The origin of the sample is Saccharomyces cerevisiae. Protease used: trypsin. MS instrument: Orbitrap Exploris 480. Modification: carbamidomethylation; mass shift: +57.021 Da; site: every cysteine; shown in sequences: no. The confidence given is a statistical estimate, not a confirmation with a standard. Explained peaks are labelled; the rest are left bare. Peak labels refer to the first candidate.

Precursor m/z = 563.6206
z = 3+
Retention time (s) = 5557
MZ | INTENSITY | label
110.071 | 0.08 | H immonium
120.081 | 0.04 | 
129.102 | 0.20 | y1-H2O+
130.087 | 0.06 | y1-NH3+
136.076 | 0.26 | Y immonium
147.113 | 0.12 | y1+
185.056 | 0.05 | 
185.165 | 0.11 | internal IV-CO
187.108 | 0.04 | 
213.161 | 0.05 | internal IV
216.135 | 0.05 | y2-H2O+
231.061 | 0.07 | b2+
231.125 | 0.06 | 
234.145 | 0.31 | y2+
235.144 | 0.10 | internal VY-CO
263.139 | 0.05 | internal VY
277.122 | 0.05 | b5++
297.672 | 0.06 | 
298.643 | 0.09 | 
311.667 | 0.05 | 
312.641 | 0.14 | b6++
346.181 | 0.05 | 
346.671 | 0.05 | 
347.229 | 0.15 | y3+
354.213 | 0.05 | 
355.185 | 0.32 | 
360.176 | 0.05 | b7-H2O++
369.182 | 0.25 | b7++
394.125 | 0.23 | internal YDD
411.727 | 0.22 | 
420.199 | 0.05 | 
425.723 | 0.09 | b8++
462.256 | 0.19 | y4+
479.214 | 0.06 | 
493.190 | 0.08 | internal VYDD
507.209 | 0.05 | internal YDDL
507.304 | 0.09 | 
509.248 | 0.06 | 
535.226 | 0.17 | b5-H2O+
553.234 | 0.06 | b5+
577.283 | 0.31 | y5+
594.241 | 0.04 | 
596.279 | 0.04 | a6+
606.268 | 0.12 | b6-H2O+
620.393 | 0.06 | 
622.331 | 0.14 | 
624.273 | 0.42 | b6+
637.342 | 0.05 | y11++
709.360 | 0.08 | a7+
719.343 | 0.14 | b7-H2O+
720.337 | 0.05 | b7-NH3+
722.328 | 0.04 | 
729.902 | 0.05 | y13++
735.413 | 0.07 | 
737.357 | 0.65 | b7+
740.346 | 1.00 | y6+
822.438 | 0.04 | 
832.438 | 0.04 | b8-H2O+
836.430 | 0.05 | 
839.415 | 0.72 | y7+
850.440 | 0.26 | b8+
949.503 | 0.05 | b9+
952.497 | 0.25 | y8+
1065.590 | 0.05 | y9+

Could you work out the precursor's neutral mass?
1687.840 Da, where the mass equals 3 times (m/z − 1.00728).

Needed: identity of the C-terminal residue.
It is lysine (K).

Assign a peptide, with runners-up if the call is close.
{"DN[Deamidated]GKHALIVYDDLSK": "98%"}